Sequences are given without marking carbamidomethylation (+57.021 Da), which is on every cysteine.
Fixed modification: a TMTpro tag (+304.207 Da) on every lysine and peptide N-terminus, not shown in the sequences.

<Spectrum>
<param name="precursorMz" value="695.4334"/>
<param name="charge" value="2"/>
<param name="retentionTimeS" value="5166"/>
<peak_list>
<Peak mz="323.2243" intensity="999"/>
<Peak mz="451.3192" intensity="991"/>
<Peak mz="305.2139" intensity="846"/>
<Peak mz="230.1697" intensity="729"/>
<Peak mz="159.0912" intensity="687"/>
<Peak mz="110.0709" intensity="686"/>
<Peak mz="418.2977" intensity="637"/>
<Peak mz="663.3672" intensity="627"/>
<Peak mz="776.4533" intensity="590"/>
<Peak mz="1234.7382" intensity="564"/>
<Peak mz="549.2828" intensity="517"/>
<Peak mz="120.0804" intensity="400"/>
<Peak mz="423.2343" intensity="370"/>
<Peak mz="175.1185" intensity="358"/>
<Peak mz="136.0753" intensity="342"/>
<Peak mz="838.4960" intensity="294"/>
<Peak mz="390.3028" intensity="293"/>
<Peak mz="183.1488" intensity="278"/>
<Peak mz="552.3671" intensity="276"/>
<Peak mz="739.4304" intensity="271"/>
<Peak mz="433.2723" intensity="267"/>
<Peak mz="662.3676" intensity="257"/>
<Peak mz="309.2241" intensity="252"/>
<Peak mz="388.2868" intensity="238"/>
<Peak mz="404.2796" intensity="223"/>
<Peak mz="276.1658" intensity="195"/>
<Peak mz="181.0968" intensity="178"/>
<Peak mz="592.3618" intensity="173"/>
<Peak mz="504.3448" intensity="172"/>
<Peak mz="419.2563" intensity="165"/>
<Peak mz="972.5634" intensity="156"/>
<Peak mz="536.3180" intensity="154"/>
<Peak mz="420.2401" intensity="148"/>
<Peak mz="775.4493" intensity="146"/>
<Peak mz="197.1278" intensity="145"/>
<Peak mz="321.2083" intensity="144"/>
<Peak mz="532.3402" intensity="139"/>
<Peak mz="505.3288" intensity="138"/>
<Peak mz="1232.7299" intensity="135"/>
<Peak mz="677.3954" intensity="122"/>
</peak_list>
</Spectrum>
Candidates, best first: {"LSSFVTK": "high, 99%"}
Modifications: only the fixed ones | Mass error: -0.1 ppm | Share of listed intensity explained: 31% | Backbone bonds with an ion: 6 of 6 | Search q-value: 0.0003
Fragment annotation: imm F = 120.08, cleaved tag = 305.21, a_1 = 390.30, b_1 = 418.30, y_1 = 451.32, b_2 = 505.33, y_2 = 552.37, b_3 = 592.36, b_4 = 739.43, b_5 = 838.50, y_6 = 972.56

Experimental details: Taxon: Mus musculus. Recorded for this sample: material: chondrocytes; extract: total protein (unenriched); fraction: 10. The proteins underwent trypsin digestion. What were the spectra measured on? Orbitrap Fusion Lumos.